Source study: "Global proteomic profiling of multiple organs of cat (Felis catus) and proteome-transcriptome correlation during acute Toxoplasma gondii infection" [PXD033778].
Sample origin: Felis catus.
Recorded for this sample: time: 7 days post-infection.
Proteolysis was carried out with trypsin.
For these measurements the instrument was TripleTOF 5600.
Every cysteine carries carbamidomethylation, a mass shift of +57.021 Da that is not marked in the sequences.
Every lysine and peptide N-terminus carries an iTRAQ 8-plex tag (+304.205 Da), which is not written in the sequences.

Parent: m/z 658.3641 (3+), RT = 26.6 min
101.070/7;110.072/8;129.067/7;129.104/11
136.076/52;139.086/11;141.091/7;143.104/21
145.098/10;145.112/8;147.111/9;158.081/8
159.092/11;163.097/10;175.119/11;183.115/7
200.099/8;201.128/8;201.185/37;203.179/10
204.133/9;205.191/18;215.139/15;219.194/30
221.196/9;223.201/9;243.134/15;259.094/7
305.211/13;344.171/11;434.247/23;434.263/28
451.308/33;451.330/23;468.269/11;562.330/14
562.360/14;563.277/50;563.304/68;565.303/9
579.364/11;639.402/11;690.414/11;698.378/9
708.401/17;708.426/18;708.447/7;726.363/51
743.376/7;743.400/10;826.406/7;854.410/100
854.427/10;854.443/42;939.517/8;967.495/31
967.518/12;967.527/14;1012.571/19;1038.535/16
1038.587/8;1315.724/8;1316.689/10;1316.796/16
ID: EEYQLAQVEQK, 99%
Mods: only the fixed ones; Formula: C73[13C]14H141N21[15N]2O28; Theoretical neutral mass: 1972.0727 Da; Error: -1.1 ppm; Backbone bonds with an ion: 7 of 10; Source protein: RNA helicase (DDX21, A0ABI7Y3M1); Location: 557-567; Species: Felis catus
Peak labels: y3+ (708.426), y5++ (468.269), b1+ (434.263), b2+ (563.304), b3+ (726.363), b4+ (854.427), b5+ (967.495), b6+ (1038.535), y2-NH3+ (562.360), y3-H2O+ (690.414), a3+ (698.378), a5+ (939.517), Imm-Q (101.070), Imm-Y (136.076)